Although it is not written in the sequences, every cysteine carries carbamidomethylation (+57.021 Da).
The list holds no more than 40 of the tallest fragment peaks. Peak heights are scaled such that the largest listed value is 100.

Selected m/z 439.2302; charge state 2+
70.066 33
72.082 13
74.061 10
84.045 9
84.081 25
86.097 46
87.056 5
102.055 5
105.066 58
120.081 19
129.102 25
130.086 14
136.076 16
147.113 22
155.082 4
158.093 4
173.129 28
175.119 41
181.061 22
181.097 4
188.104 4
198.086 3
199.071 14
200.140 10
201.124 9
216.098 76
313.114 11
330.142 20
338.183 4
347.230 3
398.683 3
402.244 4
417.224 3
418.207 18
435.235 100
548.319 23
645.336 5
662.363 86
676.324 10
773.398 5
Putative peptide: SQNIPYR (0.99)
Mods: none | Formula: C38H60N12O12 | Error: +0.5 ppm | Matched intensity: 65% | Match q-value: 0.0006 | From protein: Dihydrolipoyl dehydrogenase (BJF96_g10033, A0A2J8D0L6) | Residues: 411-417 | Taxon: Verticillium dahliae | Residues whose order the peaks leave open: S1-Q2
Peak labels: 70.07 is P immonium | 84.05 is Q-NH3 immonium | 86.10 is L/I immonium | 87.06 is N immonium | 136.08 is Y immonium | 158.09 is y1-NH3 | 175.12 is y1 | 188.10 is a2 | 198.09 is b2-H2O | 199.07 is b2-NH3 | 216.10 is b2 | 313.11 is b3-NH3 | 330.14 is b3 | 338.18 is y2 | 417.22 is y3-H2O | 418.21 is y3-NH3 | 435.24 is y3 | 548.32 is y4 | 645.34 is y5-NH3 | 662.36 is y5 | 773.40 is y6-NH3

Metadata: Sample from Verticillium dahliae JR2. Mycelia grown 2 days in simulated xylem medium in light; GFP-trap pull-down; chloroform-methanol extraction; trypsin digestion with RapiGest; StageTip cleanup; LC-MS/MS on Q Exactive HF (HCD); MaxQuant/Perseus label-free analysis. Recorded for this sample: strain: JR2; material: mycelium; medium: simulated xylem medium; time: 2 days; extract: GFP pull-down eluate. Proteins were subjected to digestion with trypsin. The instrument in this experiment was Q Exactive HF. Processing: isotope clusters collapsed and converted to charge 1; other peaks left as measured.